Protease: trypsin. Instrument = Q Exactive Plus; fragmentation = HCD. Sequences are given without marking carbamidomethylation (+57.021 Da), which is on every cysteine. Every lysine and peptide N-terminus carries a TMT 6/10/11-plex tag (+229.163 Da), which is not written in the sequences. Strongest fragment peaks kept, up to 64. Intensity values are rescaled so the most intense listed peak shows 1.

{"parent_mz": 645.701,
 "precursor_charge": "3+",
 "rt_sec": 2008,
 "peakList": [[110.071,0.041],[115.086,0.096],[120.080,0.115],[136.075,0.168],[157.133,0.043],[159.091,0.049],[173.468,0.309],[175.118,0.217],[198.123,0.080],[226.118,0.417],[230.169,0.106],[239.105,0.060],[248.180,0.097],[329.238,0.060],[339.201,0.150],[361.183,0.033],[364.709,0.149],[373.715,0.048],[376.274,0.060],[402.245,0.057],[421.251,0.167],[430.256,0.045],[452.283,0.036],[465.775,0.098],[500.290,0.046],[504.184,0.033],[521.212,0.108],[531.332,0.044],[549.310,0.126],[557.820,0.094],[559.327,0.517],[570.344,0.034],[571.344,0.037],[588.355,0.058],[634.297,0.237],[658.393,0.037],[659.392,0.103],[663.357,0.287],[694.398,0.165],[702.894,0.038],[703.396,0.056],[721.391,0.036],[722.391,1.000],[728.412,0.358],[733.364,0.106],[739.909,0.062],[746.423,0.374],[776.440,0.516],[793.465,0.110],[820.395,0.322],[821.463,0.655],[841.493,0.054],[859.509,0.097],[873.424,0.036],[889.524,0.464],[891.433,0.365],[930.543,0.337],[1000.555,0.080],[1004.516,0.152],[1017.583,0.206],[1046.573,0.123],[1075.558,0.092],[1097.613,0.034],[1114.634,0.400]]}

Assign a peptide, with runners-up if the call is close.
VTEYVPQIINFVQR
Reliability: almost certain, 99%

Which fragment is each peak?
imm. F: 120.08
imm. Y: 136.08
y1: 175.12
internal-PQ-CO: 198.12
internal-PQ: 226.12
intact tag: 230.17
b1: 329.24
internal-PQI: 339.20
internal-NFV: 361.18
y3: 402.25
internal-PQII: 452.28
a3: 531.33
y4: 549.31
y9++: 557.82
b3: 559.33
y5: 663.36
a4: 694.40
b4: 722.39
y6: 776.44
a5: 793.47
b5: 821.46
y7: 889.52
y8-NH3: 1000.56
y8: 1017.58
b7: 1046.57
y9-NH3: 1097.61
y9: 1114.63

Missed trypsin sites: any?
There are none.

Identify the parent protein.
cysteine--tRNA ligase (CTHT_0064250, G0SEM2, Chaetomium thermophilum), residues 342 to 355.

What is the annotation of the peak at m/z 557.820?
m/z 557.820 represents y9++, namely the last 9 residues (PQIINFVQR), charge 2+.